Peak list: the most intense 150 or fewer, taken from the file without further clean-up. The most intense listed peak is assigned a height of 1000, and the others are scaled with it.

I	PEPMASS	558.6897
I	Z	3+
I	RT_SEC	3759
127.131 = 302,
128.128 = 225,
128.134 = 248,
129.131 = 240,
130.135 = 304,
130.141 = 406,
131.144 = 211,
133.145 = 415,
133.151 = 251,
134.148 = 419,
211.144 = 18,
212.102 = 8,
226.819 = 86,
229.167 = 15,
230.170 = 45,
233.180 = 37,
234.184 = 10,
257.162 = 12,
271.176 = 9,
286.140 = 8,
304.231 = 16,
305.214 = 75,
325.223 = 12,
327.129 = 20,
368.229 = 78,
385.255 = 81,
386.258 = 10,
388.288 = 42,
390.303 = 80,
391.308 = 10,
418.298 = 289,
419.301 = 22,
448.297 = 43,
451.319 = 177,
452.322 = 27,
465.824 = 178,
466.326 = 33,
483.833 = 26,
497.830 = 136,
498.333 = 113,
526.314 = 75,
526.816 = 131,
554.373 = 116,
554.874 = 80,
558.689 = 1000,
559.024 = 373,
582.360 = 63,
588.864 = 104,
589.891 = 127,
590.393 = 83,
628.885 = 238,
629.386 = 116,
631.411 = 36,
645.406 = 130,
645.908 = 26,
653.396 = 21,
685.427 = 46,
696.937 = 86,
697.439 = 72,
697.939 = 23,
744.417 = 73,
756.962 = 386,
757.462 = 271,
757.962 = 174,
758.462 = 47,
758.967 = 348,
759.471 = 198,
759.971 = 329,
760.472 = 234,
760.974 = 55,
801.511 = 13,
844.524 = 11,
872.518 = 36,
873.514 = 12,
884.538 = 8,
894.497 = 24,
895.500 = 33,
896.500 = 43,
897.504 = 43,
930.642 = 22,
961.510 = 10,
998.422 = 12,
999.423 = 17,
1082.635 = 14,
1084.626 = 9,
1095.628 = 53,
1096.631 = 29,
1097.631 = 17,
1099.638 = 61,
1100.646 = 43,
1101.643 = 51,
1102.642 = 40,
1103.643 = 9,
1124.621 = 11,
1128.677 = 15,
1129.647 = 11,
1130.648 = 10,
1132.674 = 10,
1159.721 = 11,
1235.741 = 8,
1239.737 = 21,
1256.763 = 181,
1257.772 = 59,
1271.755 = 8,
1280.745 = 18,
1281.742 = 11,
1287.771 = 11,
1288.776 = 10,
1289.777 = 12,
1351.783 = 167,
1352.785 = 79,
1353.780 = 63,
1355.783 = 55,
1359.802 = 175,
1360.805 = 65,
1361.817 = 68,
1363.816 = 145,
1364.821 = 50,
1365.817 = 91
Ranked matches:
#1 [+304.2071]-LPNDK[+304.2071]LPLR, 98%
Modified residues: a TMTpro tag on the N-terminus and a TMTpro tag on K5; Monoisotopic mass: 1673.0485 Da; Precursor mass error: -0.7 ppm; Protein match: Pyruvate kinase (pykA, Q6MLB5); Protein's organism: Bdellovibrio bacteriovorus; Observed mass: 1673.047 Da; Residues the ladder does not order: P2-D4, P7-R9
Ions assigned: 385.255: y3 +PLR; 930.642: y5 +K[+304.2071]L; 465.824: y5²⁺; 1256.763: y8 +PND; 628.885: y8²⁺; 418.298: b1 +[+304.2071]-L; 744.417: b4 +PND; 588.864: b5²⁺ +K[+304.2071]; 645.406: b6²⁺ +L; 271.176: y2-NH3; 368.229: y3-NH3; 1239.737: y8-NH3; 390.303: a1; 558.689: prec³⁺; 327.129: internal PND; 872.518: internal PNDK[+304.2071]L; 305.214: intact tag; 127.131: tag reporter; 128.128: tag reporter; 128.134: tag reporter; 129.131: tag reporter; 130.135: tag reporter; 130.141: tag reporter; 131.144: tag reporter; 133.145: tag reporter; 133.151: tag reporter; 134.148: tag reporter; 386.258: y3 iso1; 391.308: a1 iso1; 419.301: b1 iso1; 466.326: y5²⁺ iso1; 559.024: prec³⁺ iso1; 629.386: y8²⁺ iso1; 645.908: b6²⁺ iso1; 873.514: internal PNDK[+304.2071]L iso1; 1257.772: y8 iso1

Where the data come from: The material is from Bdellovibrio bacteriovorus HD100. Conditions of this sample: strain: HD100 and K-12 MG1655; material: cell pellet; genotype: wild type; medium: Ca/HEPES buffer. Digest: trypsin. Spectra were acquired on Orbitrap Fusion Lumos.